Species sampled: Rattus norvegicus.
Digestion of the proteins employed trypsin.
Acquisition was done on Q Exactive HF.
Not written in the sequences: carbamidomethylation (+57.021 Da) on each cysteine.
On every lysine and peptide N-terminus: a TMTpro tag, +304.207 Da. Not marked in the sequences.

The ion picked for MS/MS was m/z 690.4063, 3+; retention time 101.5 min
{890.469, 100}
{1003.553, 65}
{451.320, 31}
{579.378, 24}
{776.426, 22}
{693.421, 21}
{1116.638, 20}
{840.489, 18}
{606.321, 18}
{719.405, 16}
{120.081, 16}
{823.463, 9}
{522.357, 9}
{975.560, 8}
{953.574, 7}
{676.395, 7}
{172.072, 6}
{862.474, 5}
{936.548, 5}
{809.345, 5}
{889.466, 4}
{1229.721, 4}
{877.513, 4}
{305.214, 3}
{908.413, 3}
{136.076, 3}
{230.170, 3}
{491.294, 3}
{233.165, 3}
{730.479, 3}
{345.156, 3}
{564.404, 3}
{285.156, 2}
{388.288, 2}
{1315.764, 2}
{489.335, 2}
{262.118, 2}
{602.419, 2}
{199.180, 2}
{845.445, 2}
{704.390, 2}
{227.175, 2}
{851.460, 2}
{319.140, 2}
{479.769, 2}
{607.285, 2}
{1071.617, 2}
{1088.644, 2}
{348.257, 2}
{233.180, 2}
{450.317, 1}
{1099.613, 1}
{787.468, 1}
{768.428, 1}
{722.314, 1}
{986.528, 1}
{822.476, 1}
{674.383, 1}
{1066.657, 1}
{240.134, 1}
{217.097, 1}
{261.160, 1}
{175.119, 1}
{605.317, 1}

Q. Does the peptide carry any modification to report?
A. No, nothing to report.

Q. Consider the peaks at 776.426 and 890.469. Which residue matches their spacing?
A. Gap: 114.043 | Match: asparagine (N) | Residue mass: 114.043

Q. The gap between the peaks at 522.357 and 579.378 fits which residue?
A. The residue mass of glycine (G) is 57.021, which matches the gap of 57.021.

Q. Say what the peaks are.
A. {"120.081": "imm(F)", "172.072": "GN internal", "199.180": "LL-CO internal", "227.175": "LL internal", "233.165": "LF-CO internal", "261.160": "LF internal", "262.118": "FN internal", "285.156": "LGN internal", "305.214": "cleaved tag", "319.140": "FNG internal", "451.320": "y1", "491.294": "b1", "522.357": "y2", "579.378": "y3", "606.321": "b2", "676.395": "y4-NH3", "693.421": "y4", "719.405": "b3", "776.426": "b4", "823.463": "y5-NH3", "840.489": "y5", "862.474": "a5", "890.469": "b5", "936.548": "y6-NH3", "953.574": "y6", "975.560": "a6", "986.528": "b6-NH3", "1003.553": "b6", "1066.657": "y7", "1088.644": "a7", "1099.613": "b7-NH3", "1116.638": "b7", "1229.721": "b8"}

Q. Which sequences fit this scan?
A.
- WDLGNLLLFNGAK | 99%

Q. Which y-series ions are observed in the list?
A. y1, y2, y3, y4, y5, y6 and y7.

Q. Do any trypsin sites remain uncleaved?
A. Zero.

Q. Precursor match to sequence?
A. From the calculated m/z, 690.4062, an error of +0.2 ppm follows.

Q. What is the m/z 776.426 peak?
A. m/z 776.426, ion b4, the first 4 residues (WDLG), charge 1+.